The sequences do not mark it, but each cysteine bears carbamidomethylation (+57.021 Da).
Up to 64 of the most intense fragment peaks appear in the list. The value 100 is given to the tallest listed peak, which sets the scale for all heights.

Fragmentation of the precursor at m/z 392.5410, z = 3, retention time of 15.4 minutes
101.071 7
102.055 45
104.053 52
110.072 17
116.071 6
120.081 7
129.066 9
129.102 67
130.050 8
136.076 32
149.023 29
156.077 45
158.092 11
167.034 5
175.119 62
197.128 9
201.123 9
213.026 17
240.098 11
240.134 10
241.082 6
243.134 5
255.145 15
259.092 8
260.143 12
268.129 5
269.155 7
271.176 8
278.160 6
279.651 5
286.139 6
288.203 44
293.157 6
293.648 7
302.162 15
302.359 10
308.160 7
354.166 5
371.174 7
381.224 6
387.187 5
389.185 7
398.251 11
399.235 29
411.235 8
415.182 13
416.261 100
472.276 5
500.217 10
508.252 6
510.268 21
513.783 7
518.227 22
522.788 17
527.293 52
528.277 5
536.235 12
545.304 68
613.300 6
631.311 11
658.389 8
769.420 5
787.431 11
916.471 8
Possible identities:
#1 MKEELEQIR	very strong, 99%
Molecular formula: C49H86N14O17S
Calculated monoisotopic mass: 1174.6016 Da
Intensity explained: 59%
Cleavages seen: 8 of 8
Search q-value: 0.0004
Measured neutral mass: 1174.601 Da
Stretches of unproven order: none
Identified fragments:
416.261  y3
545.304  y4
175.119  y1
104.053  imm M
527.293  y4-H2O
102.055  imm E
288.203  y2
399.235  y3-NH3
518.227  b4
522.788  y8(2+)
260.143  b2
158.092  y1-NH3
787.431  y6
398.251  y3-H2O
631.311  b5
500.217  b4-H2O
271.176  y2-NH3
916.471  y7
259.092  int. EE
658.389  y5
371.174  b3-H2O
101.071  imm Q
389.185  b3
513.783  y8-H2O(2+)
613.300  b5-H2O
241.082  int. EE-H2O
769.420  y6-H2O
528.277  y4-NH3
243.134  int. EL
387.187  int. KEE

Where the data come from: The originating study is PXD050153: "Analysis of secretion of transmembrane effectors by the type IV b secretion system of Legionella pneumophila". Sample from Legionella pneumophila. enzyme=trypsin. Measured on Q Exactive (HCD).